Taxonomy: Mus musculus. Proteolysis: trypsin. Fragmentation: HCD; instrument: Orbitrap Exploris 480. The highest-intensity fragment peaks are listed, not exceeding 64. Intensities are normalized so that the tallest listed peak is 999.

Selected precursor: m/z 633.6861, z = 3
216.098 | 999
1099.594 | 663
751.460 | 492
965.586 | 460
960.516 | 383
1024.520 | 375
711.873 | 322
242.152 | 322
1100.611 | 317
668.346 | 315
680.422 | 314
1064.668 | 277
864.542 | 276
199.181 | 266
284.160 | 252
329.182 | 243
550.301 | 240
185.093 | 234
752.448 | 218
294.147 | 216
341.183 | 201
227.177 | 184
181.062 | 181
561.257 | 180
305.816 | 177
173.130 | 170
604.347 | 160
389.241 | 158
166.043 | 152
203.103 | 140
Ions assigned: y(3) = 389.241, y(9) = 1099.594, y(9)(2+) = 550.301, b(2) = 216.098, b(3) = 329.182
Best hit: SQILSGTLPQDELKELK [fairly high, 90%]
Modifications: none | Chemical formula: C83H143N21O29 | Monoisotopic mass: 1898.0361 Da | Precursor error: +0.2 ppm | Explained intensity: 26% | Bonds covered: 4 of 16 | Protein: Dedicator of cytokinesis protein 1 (Dock1, Q8BUR4) | Species: Mus musculus | Measured neutral mass: 1898.036 Da | Order not shown by the fragments: S1-Q2, L4-L8, P9-K14, E15-K17